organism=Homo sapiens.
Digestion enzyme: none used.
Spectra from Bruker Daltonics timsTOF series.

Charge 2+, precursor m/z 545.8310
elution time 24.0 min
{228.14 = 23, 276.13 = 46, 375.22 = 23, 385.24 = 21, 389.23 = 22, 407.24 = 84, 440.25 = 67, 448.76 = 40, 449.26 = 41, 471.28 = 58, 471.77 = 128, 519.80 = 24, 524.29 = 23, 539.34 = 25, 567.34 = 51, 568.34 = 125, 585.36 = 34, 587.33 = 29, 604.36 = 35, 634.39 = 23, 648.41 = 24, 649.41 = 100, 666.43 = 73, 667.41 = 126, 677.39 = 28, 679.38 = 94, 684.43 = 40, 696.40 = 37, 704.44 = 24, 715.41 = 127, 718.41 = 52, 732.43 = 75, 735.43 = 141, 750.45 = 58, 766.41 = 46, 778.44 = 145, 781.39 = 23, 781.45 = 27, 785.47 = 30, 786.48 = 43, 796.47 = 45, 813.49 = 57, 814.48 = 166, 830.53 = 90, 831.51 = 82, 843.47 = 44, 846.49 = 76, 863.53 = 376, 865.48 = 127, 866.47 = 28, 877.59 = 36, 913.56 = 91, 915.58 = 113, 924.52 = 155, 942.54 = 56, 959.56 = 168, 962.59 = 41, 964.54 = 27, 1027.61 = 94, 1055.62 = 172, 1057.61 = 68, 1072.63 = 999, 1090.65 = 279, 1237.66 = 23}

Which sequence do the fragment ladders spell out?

For the precursor at m/z 545.8310 in charge state 2+, the neutral mass is 1089.647 Da.

Here is the y series, read from the C-terminus and starting from water plus a proton (19.018):
y? 634.39: +615.37 = a gap that this step does not resolve
y? 735.43: +101.04 = T
y? 863.53: +128.10 = K
y? 962.59: +99.06 = V
Last y ion to MH+: 128.06 = Q

Series: b; read from: N-terminus; start: a proton (1.007):
b2 228.14: +227.13 = a gap that may be A + R, or L/I + N, or Q + V (this step gives no order)
b? 585.36: +357.22 = a gap that this step does not resolve
b? 684.43: +99.07 = V
b? 831.51: +147.08 = F
b? 959.56: +128.05 = Q
Delta (MH+ - H2O - last b): 113.08 = L/I

b 585.36 plus y 634.39 differs from the neutral mass plus two protons by 128.09 = K

The peptide that matches is QVKTKVFQL, with a calculated mass of 1089.655 Da. The masses do not tell L from I, so that choice is not read from the ladders.

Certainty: almost certain, 99%
Ions assigned: y5 634.39 | y6 735.43 | y7 863.53 | y8 962.59 | b2 228.14 | b5 585.36 | b6 684.43 | b7 831.51 | b8 959.56 | y6-NH3 718.41 | y7-NH3 846.49 | b4-NH3 440.25 | b5-H2O 567.34 | b5-NH3 568.34 | b6-H2O 666.43 | b6-NH3 667.41 | b7-H2O 813.49 | b7-NH3 814.48 | b8-NH3 942.54 | b8-H2O²⁺ 471.28 | b8-NH3²⁺ 471.77 | parent 1090.65